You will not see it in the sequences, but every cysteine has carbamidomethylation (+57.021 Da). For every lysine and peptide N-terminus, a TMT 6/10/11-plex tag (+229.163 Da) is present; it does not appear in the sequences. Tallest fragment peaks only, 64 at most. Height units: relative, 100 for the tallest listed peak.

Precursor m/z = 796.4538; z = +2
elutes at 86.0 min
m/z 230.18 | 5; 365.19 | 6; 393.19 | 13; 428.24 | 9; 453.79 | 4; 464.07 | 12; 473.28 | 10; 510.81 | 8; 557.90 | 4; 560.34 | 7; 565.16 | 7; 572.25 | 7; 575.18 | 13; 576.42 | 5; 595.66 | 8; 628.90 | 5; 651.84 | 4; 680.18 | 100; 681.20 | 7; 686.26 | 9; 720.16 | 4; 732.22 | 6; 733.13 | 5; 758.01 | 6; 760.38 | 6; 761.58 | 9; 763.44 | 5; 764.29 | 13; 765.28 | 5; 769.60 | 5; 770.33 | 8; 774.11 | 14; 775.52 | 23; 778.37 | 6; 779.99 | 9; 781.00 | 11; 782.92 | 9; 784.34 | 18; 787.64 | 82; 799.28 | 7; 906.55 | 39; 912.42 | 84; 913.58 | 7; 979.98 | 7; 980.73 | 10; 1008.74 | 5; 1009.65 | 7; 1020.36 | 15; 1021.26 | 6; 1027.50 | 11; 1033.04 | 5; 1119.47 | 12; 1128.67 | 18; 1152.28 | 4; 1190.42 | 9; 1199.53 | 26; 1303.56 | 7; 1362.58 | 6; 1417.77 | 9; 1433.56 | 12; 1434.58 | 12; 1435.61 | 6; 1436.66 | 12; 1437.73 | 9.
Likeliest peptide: YATDLLNVALNR (very high, 99%)
Mass error: -0.1 ppm | Cleavages seen: 11 of 11 | Protein match: 3-keto-steroid reductase/17-beta-hydroxysteroid dehydrogenase 7 (Hsd17b7, O88736) | Species: Mus musculus | Observed mass: 1590.893 Da | Stretches of unproven order: none
Ions assigned:
y4	473.28
y5	572.25
y6	686.26
y7	799.28
y8	912.42
y9	1027.50
y10	1128.67
y11	1199.53
b1	393.19
b2	464.07
b3	565.16
b4	680.18
b6	906.55
b7	1020.36
b8	1119.47
b9	1190.42
b10	1303.56
b11	1417.77
y9-H2O	1009.65
a1	365.19
prec-H2O++	787.64
b4 isotope	681.20
y8 isotope	913.58
b7 isotope	1021.26

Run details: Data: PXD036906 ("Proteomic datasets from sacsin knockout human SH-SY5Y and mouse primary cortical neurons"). The sample comes from Mus musculus. Proteolysis was carried out with trypsin. Fragmentation mode: CID. Fragment m/z values are accurate only to about 0.5.